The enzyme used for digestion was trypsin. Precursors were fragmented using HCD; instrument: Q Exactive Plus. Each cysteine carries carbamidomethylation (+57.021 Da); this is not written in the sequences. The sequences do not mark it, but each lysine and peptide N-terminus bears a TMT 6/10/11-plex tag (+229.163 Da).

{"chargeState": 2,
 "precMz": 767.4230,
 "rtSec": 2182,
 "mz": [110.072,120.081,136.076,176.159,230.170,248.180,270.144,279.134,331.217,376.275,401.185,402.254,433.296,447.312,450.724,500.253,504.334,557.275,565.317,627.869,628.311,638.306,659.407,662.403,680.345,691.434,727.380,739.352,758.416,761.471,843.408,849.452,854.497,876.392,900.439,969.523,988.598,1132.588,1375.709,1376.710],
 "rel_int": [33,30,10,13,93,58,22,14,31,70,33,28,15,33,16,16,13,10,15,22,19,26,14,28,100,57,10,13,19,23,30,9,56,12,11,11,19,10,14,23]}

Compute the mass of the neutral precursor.
1532.831 Da = 2 × (m/z − 1.00728).

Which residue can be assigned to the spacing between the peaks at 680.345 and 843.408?
A residue mass of 163.063, that of tyrosine (Y), matches the observed gap of 163.063.

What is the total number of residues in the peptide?
The peptide has 9 residues.

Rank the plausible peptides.
TAYDYPFAK
Est. probability: 99%

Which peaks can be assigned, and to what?
imm(F) at 120.081; imm(Y) at 136.076; whole tag at 230.170; b1 at 331.217; y1 at 376.275; b2 at 402.254; y2 at 447.312; b3 at 565.317; b4 at 680.345; y4 at 691.434; parent-H2O 2+ at 758.416; b5 at 843.408; y5 at 854.497; y6 at 969.523; y7 at 1132.588

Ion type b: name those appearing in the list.
b1, b2, b3, b4 and b5.

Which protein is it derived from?
3-methyl-2-oxobutanoate hydroxymethyltransferase (panB, A0A6P1Z9Z6), residues 23 to 31.